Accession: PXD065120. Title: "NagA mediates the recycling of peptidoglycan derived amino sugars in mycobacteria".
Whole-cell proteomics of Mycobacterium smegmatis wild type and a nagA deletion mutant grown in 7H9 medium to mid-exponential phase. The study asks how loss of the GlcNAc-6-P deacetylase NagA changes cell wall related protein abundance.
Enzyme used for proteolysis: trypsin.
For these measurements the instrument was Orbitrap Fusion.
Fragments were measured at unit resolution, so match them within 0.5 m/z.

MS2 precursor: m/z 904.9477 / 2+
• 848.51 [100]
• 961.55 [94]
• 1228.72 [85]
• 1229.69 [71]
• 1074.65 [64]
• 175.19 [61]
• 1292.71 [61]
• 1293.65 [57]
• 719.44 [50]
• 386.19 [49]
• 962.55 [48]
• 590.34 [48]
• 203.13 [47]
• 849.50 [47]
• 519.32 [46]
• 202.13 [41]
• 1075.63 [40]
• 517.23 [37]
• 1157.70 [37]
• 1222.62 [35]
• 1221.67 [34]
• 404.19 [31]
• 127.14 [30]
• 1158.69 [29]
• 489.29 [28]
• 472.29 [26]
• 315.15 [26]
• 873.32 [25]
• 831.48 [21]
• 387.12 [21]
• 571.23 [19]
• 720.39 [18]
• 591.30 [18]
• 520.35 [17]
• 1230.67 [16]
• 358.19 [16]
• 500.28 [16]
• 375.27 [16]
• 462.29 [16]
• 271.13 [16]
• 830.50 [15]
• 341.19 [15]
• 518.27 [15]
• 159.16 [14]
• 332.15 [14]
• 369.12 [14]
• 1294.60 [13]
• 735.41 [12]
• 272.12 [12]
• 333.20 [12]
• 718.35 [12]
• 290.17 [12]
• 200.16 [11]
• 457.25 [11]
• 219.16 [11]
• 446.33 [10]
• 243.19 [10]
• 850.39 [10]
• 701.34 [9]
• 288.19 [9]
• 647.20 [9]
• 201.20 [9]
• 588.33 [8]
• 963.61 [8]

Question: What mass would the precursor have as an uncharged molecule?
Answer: 1807.881 Da [(m/z − 1.00728) × 2].

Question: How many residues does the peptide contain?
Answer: 17 residues.

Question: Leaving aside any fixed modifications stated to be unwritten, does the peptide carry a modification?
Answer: Yes. The peptide carries the following: oxidation on M7.

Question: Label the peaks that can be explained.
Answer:
175.19 → y1 or a2
203.13 → b2
288.19 → y2
290.17 → b3
358.19 → y3-NH3
375.27 → y3
386.19 → b4-H2O
404.19 → b4
462.29 → y4
489.29 → a5
500.28 → b5-NH3
517.23 → b5
518.27 → b5 M+1
519.32 → y5
520.35 → y5 M+1
571.23 → b6-NH3
588.33 → b6
590.34 → y6
591.30 → y6 M+1
701.34 → y7-H2O
718.35 → b7-NH3
719.44 → y7
720.39 → y7 M+1
735.41 → b7
830.50 → y8-H2O or b8-H2O
831.48 → b8-NH3 or y8-NH3
848.51 → y8
849.50 → y8 M+1
961.55 → y9
962.55 → y9 M+1
1074.65 → y10
1075.63 → y10 M+1
1221.67 → y11
1292.71 → y12
1293.65 → y12 M+1

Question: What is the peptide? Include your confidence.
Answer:
#1 AMSNIAM[+15.9949]LLEEAGSSLR 99%